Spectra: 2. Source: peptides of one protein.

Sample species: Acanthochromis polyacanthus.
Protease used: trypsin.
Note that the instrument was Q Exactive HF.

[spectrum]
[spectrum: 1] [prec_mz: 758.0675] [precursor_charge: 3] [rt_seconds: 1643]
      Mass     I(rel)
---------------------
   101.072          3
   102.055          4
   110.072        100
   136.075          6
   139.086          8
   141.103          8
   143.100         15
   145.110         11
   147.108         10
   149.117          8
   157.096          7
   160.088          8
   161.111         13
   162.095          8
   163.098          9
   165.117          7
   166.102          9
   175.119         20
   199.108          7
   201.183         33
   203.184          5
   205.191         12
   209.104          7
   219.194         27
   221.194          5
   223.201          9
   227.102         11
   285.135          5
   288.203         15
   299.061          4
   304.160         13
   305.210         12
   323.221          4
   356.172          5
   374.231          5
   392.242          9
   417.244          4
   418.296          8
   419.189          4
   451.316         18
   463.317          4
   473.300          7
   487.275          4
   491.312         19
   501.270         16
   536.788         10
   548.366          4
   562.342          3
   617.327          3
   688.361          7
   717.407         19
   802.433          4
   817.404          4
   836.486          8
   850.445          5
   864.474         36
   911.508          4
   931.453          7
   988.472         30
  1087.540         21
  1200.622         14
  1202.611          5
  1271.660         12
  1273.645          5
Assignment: (itraq8)-SVPEFHALVGNEAAEELR
Estimated confidence: very high
Ions assigned:
110.072 imm H
864.474 b5
988.472 y9
1087.540 y10
175.119 y1
491.312 b2
717.407 b4
501.270 b6(2+)
288.203 y2
1200.622 y11
305.210 cleaved tag
1271.660 y12
227.102 int(PE)
536.788 b7(2+)
392.242 b1
836.486 a5
688.361 y6
931.453 y8
209.104 int(HA)
157.096 int(VG)
473.300 b2-H2O
199.108 int(PE-CO)
356.172 int(FHA)
285.135 int(FH)
102.055 imm E
417.244 y3
463.317 a2
817.404 y7
617.327 y5

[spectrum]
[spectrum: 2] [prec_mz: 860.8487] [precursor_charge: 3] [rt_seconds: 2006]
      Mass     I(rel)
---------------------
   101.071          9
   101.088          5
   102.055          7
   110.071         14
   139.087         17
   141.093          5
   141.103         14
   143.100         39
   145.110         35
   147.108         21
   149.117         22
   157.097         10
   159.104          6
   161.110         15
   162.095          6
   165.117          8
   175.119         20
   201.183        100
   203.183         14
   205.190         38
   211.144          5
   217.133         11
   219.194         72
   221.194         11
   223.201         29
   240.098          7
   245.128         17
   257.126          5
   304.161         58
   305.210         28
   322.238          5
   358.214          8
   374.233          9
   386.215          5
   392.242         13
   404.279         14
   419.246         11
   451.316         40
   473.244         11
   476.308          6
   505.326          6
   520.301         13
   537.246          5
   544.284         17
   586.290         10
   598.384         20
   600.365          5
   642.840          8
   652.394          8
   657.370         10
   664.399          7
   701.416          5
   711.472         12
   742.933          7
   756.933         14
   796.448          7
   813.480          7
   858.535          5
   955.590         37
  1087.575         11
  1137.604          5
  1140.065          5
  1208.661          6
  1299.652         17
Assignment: (itraq8)-VK(itraq8)DTFQGQLPFLFK(itraq8)
Estimated confidence: very high
Ions assigned:
451.316 y1
955.590 y5
305.210 cleaved tag
598.384 y2
756.933 b8(2+)
404.279 b1
711.472 y3
101.071 imm Q
813.480 b9(2+)
664.399 b6(2+)
476.308 b3(2+)
858.535 y4
600.365 b5(2+)

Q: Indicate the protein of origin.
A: Mannose-6-phosphate isomerase (A0A3Q1H414).

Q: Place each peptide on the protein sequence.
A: VKDTFQGQLPFLFK (86-99), SVPEFHALVGNEAAEELR (163-180).

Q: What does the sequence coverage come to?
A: 32 of 422 residues; coverage 8%.